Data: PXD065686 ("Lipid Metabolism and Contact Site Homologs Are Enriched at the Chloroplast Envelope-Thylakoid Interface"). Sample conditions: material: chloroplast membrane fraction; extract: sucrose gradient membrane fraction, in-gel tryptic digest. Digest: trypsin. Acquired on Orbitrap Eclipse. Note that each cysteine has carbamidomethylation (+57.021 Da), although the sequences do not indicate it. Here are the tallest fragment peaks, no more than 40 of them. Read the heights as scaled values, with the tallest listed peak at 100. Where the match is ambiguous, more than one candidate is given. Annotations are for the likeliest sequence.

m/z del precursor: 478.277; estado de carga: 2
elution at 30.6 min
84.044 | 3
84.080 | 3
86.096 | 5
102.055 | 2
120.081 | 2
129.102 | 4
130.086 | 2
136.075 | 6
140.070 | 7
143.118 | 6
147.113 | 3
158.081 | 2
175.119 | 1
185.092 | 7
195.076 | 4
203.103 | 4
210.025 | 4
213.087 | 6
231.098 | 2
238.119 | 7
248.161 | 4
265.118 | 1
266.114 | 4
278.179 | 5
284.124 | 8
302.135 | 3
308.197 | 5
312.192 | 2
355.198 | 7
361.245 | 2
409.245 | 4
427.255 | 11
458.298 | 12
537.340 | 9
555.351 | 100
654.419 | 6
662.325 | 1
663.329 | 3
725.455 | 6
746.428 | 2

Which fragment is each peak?
147.113 y_1 +K | 248.161 y_2 +T | 361.245 y_3 +L | 458.298 y_4 +P | 555.351 y_5 +P | 278.179 y_5²⁺ | 654.419 y_6 +V | 725.455 y_7 +A | 231.098 b_2 +ET | 302.135 b_3 +A | 129.102 y_1-H2O | 130.086 y_1-NH3 | 537.340 y_5-H2O | 213.087 b_2-H2O | 284.124 b_3-H2O | 102.055 a_1 | 203.103 a_2 | 308.197 int. PPL | 312.192 int. PLT | 409.245 int. PPLT | 84.044 E-H2O immonium | 84.080 K-NH3 immonium | 86.096 L/I immonium

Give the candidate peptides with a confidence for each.
ETAVPPLTK (confidence 0.99)

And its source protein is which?
HMA domain-containing protein (KIW84_012045, A0A9D5BGP6, Pisum sativum), residues 118 to 126.